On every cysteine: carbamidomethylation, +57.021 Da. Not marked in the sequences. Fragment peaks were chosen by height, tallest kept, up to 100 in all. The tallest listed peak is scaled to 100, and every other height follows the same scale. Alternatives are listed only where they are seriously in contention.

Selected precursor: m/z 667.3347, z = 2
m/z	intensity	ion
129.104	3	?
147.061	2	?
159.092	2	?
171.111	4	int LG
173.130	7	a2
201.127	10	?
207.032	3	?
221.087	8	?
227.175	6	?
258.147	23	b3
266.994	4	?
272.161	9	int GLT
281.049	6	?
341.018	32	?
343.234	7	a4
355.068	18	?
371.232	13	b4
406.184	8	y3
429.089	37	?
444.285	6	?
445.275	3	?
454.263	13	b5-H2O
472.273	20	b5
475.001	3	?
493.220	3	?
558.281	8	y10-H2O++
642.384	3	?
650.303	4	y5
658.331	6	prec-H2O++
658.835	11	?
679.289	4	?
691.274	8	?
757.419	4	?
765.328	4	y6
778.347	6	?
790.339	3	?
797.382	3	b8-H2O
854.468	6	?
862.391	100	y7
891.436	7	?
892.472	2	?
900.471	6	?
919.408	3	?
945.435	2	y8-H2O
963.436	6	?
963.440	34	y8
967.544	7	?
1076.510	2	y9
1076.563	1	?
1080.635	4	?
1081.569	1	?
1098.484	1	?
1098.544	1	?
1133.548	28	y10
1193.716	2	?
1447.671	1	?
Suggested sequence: SLGLTPDMIACR (high)
Modifications: only the fixed ones; Molecular formula: C55H96N16O18S2; Theoretical neutral mass: 1332.6530 Da; Error: +1.4 ppm; Matched intensity: 56%; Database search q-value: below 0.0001; Precursor neutral mass: 1332.655 Da; Order not shown by the fragments: S1-L2, M8-I9, A10-R12

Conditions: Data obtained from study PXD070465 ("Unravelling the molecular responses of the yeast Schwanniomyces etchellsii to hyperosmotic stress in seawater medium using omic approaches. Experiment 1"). Conditions of this sample: organism: Schwanniomyces etchellsii; strain: CECT 11406; material: yeast cells. Digestion enzyme: trypsin. Data acquired on TripleTOF 6600+.